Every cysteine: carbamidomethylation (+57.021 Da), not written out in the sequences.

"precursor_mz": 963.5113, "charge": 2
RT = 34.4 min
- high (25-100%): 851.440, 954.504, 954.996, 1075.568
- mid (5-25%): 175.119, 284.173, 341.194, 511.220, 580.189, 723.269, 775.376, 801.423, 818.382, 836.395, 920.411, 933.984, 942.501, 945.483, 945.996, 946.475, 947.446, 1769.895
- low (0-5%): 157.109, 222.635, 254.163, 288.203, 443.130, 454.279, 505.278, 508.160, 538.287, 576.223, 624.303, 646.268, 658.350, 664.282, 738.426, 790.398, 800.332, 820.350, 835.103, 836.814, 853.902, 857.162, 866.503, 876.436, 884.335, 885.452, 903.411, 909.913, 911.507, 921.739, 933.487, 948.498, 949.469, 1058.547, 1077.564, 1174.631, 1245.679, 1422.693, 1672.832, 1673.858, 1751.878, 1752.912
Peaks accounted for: prec-NH3++ = 955.00 | prec-H2O++ = 954.50 | y8+ = 851.44 | b10+ = 1075.57 | y1+ = 175.12 | y17+ = 1769.90 | b17++ = 876.44 | y17++ = 885.45 | y1-H2O+ = 157.11 | b10-NH3+ = 1058.55 | b17+ = 1751.88 | b11+ = 1174.63 | b12+ = 1245.68 | y16+ = 1672.83 | b2+ = 254.16 | y12-NH3++ = 624.30 | b13-NH3++ = 658.35 | b10++ = 538.29 | y14+ = 1422.69
Hits: {"RPLHSAQAVDVASASNFR": "90%"}
Modified residues: none | Molecular formula: C82H132N28O26 | Calculated monoisotopic mass: 1924.9868 Da | Mass error: +11.0 ppm | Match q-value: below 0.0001 | Protein's organism: Homo sapiens | Measured neutral mass: 1925.008 Da | Residues whose order the peaks leave open: L3-H4, S5-D10, S13-F17

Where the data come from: Sample species: Homo sapiens. Recorded for this sample: strain: HEK293T; material: cells; genotype: overexpression of Flag-tagged human RIPK1; treatment: anti-Flag pull-down of Flag-RIPK1; extract: anti-Flag immunoprecipitate, in-gel tryptic digest. Enzymatic digestion was performed using trypsin. Fragmentation by HCD; spectra measured on Orbitrap Fusion.